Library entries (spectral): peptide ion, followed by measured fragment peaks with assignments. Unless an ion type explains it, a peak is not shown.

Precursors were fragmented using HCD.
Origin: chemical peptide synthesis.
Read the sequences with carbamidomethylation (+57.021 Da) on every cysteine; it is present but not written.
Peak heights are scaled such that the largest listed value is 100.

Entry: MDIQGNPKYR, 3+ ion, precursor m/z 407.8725
136.076 10 immonium Y / 175.119 24 y1 / 201.123 49 int DI-CO / 219.080 17 a2 / 229.117 12 int DI /
242.150 11 int IQ / 247.075 28 b2 / 282.168 21 y4^2+ / 338.183 15 y2 / 367.699 19 y6^2+ /
423.218 68 y7-NH3^2+ / 431.730 58 y7^2+ / 466.272 10 y3 / 488.272 58 y8^2+ / 536.781 9 y9-H2O^2+ /
537.277 13 y9-NH3^2+ / 545.785 100 y9^2+ / 563.331 45 y4 / 677.370 9 y5 / 734.394 60 y6 /
845.431 10 y7-NH3 / 862.451 34 y7
Confidence in the match: 99%

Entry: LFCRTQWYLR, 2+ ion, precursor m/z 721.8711
112.087 10 immonium R-NH3 / 120.081 47 immonium F / 133.043 14 immonium C(cam) / 136.076 28 immonium Y / 158.092 14 y1-NH3 /
159.091 21 immonium W / 175.119 100 y1 / 233.165 54 a2 / 249.159 9 int YL-CO / 261.159 16 b2 /
271.176 15 y2-NH3 / 277.154 6 int YL / 288.203 14 y2 / 308.106 8 int FC / 421.194 5 b3 /
434.241 8 y3-NH3 / 451.265 15 y3 / 511.783 6 y7^2+ / 577.293 10 b4 / 583.282 9 y8-NH3^2+ /
591.798 8 y8^2+ / 637.350 21 y4 / 656.819 9 y9-NH3^2+ / 665.328 8 y9^2+ / 712.866 6 precursor-H2O^2+ /
713.367 16 precursor-NH3^2+ / 748.374 6 y5-NH3 / 765.407 17 y5 / 778.404 9 a6 / 789.371 5 b6-NH3 /
806.399 34 b6 / 848.440 5 y6-H2O / 866.452 47 y6 / 964.483 27 a7 / 992.475 30 b7 /
1005.523 22 y7-NH3 / 1127.544 29 a8 / 1155.546 24 b8 / 1165.554 59 y8-NH3 / 1240.632 31 a9 /
1268.625 12 b9 / 1312.629 22 y9-NH3
Confidence in the match: 99%

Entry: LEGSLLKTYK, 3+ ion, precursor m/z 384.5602
102.055 16 immonium E / 117.066 6 int GS-CO / 129.102 100 y1-H2O / 130.086 39 y1-NH3 / 136.076 26 immonium Y /
145.060 5 int GS / 147.113 48 y1 / 159.077 5 int EG-CO / 169.061 16 int EG-H2O / 173.128 27 int SL-CO /
187.071 11 int EG / 201.123 9 int SL / 212.138 9 int KT-H2O / 215.139 33 a2 / 230.150 7 int KT /
237.123 22 int TY-CO / 240.134 24 int GSL-H2O / 242.186 22 int LK / 243.134 7 b2 / 256.093 14 int EGS-H2O /
258.144 12 int GSL / 265.119 6 int TY / 274.103 8 int EGS / 292.164 7 y2-H2O / 310.175 35 y2 /
325.223 5 int LKT-H2O / 343.236 9 int LKT / 369.176 19 b4-H2O / 371.230 4 b7^2+ / 393.212 13 y3-H2O /
411.223 48 y3 / 426.763 5 y7^2+ / 456.318 4 int LLKT / 482.264 4 b5-H2O / 506.294 4 int LKTY /
521.307 12 y4-H2O / 539.319 31 y4 / 634.393 5 y5-H2O / 652.403 31 y5 / 765.488 6 y6
Confidence in the match: 99%

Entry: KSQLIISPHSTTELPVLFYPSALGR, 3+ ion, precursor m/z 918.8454
169.134 6 int PV-CO / 197.129 9 int PV / 310.212 7 int LPV / 329.182 3 int SQL / 457.279 9 b4 /
502.798 5 b9^2+ / 542.369 3 a5 / 546.315 7 b10^2+ / 570.361 11 b5 / 587.833 7 b11-H2O^2+ /
596.839 5 b11^2+ / 600.347 44 y6 / 610.346 20 y11^2+ / 620.344 4 int PVLFY / 638.358 9 b12-H2O^2+ /
647.363 5 b12^2+ / 666.888 3 y12^2+ / 683.445 13 b6 / 702.878 24 b13-H2O^2+ / 711.883 63 b13^2+ /
759.420 9 b14-H2O^2+ / 763.410 29 y7 / 768.426 62 b14^2+ / 770.478 8 b7 / 816.951 8 b15^2+ /
866.487 18 b16^2+ / 910.479 45 y8 / 923.029 16 b17^2+ / 944.502 3 y17^2+ / 993.029 3 y18^2+ /
993.532 5 y18^2+ iso1 / 996.563 11 b18^2+ / 1023.563 28 y9 / 1036.544 3 y19^2+ / 1037.049 5 y19^2+ iso1 /
1078.093 5 b19^2+ / 1093.088 3 y20^2+ / 1122.631 8 y10 / 1219.684 100 y11 / 1332.766 9 y12 /
1422.758 4 b13 / 1461.814 4 y13 / 1535.845 14 b14
Confidence in the match: 99%